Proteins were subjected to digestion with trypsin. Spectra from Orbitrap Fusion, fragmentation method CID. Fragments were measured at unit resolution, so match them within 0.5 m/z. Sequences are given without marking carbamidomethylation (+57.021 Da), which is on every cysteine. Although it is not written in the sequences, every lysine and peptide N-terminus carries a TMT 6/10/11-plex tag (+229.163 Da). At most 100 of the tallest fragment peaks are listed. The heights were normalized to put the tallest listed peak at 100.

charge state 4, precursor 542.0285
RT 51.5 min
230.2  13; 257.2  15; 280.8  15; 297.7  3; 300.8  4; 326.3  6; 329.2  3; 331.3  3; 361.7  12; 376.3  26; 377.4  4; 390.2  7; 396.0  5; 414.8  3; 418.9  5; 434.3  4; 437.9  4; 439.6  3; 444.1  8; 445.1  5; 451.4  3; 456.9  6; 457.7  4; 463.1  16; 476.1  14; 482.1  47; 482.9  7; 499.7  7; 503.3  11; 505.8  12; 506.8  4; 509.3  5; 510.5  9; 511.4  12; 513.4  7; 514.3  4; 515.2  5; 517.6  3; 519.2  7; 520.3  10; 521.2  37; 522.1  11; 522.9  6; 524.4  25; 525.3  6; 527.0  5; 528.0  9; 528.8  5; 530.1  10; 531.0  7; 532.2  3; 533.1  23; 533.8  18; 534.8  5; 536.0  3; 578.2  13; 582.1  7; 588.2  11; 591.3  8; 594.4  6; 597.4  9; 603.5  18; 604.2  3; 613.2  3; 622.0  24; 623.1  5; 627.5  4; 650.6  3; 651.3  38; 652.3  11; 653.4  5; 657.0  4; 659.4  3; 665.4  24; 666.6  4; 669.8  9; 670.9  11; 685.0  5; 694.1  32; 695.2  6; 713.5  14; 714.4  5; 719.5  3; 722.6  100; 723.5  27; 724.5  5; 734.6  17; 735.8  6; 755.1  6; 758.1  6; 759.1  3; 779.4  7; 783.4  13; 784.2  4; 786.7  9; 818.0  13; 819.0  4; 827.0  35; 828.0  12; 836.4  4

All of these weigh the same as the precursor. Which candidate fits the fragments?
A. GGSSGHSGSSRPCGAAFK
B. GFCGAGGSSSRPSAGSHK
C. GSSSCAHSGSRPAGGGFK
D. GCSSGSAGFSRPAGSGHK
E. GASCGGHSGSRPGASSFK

Best fit: B

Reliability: confident
Matched peaks: 376.3: y(1) +K, 513.4: y(2) +H, 257.2: y(2)^2, 622.0: y(10)^2, 665.4: y(11)^2 +S, 694.1: y(12)^2 +G, 722.6: y(13)^2 +G, 482.1: y(13)^3, 786.7: y(15)^2 +GA, 434.3: b(2) +GF, 594.4: b(3) +C, 651.3: b(4) +G, 779.4: b(6) +AG, 836.4: b(7) +G, 783.4: b(15)^2, 827.0: b(16)^2 +S, 505.8: b(9)^2 or y(14)^3, 578.2: y(9)^2 or y(16)^3, 377.4: y(1)+i, 652.3: b(4)+i